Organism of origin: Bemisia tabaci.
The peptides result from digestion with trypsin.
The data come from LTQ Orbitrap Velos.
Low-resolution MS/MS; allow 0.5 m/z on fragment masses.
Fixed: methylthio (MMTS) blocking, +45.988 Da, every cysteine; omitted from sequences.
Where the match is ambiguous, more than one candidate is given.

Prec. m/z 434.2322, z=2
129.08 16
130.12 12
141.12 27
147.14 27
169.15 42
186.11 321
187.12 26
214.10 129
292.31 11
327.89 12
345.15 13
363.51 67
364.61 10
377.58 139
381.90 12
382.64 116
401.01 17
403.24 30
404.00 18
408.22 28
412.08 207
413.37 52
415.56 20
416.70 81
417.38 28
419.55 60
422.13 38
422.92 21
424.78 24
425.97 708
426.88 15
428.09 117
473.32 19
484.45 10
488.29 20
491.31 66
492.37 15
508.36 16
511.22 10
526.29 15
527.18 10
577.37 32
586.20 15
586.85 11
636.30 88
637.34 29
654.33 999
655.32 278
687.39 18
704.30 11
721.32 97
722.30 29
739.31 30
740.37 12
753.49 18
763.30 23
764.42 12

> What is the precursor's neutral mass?
With 1.00728 as the proton mass, (m/z − 1.00728) × 2 = 866.450 Da.

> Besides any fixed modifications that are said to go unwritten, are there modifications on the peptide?
None.

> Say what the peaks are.
y1 147.14
y5 654.33
y6++ 377.58
b2 214.10
b6 721.32
y5-H2O 636.30
b4-NH3 488.29
a2 186.11
y5 13C 655.32
b6 13C 722.30

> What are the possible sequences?
NVKYESK, near certain, 98%